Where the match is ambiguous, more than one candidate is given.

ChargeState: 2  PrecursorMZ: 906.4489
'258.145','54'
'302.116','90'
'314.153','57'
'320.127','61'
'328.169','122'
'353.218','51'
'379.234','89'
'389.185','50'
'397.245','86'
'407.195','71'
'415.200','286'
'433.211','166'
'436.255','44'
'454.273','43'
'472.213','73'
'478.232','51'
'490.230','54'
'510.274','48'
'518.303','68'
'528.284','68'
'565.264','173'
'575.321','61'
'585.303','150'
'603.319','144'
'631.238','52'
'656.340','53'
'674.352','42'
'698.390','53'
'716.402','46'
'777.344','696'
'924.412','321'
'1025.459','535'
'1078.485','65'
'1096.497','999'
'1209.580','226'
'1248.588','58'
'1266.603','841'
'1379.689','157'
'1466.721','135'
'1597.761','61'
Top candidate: ITMSLGIATFPDSAMEK
Reliability: confident
Formula: C79H130N18O26S2 | Calculated mass: 1810.8845 Da | Precursor error: -0.7 ppm | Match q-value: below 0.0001 | Neutral mass: 1810.883 Da
Peak assignments: 407.195 [y3+ +MEK]; 478.232 [y4+ +A]; 565.264 [y5+ +S]; 777.344 [y7+ +PD]; 924.412 [y8+ +F]; 1025.459 [y9+ +T]; 1096.497 [y10+ +A]; 1209.580 [y11+ +I]; 1266.603 [y12+ +G]; 1379.689 [y13+ +L]; 1466.721 [y14+ +S]; 1597.761 [y15+ +M]; 433.211 [b4+]; 603.319 [b6+ +LG]; 716.402 [b7+ +I]; 258.145 [y2-H2O+]; 389.185 [y3-H2O+]; 1078.485 [y10-H2O+]; 1248.588 [y12-H2O+]; 328.169 [b3-H2O+]; 415.200 [b4-H2O+]; 528.284 [b5-H2O+]; 585.303 [b6-H2O+]; 698.390 [b7-H2O+]; 575.321 [a6+]; 302.116 [internal-TMS-H2O]; 320.127 [internal-TMS]; 631.238 [internal-PDSAME]

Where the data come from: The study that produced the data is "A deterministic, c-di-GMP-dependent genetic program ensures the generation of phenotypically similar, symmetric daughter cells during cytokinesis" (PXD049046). Material from Myxococcus xanthus was analysed. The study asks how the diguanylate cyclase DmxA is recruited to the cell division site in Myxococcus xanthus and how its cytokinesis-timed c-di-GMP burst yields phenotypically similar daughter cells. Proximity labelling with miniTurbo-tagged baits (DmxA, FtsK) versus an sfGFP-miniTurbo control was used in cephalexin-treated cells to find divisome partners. Experimental condition: material: cells; treatment: biotin 100 µM and cephalexin 35 µg/ml; time: 4 h; medium: 1% CTT liquid medium; extract: streptavidin enrichment of biotinylated proteins, on-bead tryptic digest. Protease for the digest: trypsin. Instrument and fragmentation method: Orbitrap Exploris 480, HCD.